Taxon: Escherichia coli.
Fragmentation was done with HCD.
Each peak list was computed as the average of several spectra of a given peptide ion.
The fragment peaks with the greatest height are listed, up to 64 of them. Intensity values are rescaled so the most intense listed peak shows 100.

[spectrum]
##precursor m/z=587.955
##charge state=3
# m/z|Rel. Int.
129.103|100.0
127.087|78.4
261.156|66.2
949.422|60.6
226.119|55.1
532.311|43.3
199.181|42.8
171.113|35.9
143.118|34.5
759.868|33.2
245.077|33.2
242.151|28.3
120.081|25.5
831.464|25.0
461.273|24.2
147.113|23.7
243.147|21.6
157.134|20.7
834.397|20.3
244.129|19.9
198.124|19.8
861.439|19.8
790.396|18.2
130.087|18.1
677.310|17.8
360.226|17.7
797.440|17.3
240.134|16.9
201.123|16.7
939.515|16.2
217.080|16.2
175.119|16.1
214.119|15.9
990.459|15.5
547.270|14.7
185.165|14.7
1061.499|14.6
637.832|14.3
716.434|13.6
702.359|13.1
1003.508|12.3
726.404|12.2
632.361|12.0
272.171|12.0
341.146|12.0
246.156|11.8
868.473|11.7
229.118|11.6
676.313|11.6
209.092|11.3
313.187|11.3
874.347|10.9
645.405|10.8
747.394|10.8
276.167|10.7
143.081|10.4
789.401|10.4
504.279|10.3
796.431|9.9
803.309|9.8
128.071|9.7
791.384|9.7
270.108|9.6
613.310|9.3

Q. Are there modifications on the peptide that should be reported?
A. Yes (carboxylation on K2).

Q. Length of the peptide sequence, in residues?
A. 16 residues.

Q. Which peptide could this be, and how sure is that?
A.
1. AK(co2)DEADEKDAIATVNK - firm, 99%

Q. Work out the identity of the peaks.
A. 147.113 is y1 | 261.156 is y2 | 360.226 is y3 | 461.273 is y4 | 532.311 is y5 | 645.405 is y6 | 716.434 is y7 | 831.464 is y8 | 637.832 is y12 2+ | 702.359 is y13 2+ | 759.868 is y14 2+ | 244.129 is b2 | 803.309 is b7 | 129.103 is y1-H2O | 130.087 is y1-NH3 | 243.147 is y2-H2O | 226.119 is b2-H2O | 341.146 is b3-H2O

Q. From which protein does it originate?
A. Small ribosomal subunit protein bS1 (rpsA, P0AG67), residues 521 to 536.

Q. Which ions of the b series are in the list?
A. b2 and b7.

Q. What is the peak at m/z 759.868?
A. The identity of the m/z 759.868 peak is y14 2+: the last 14 residues (DEADEKDAIATVNK), charge 2+.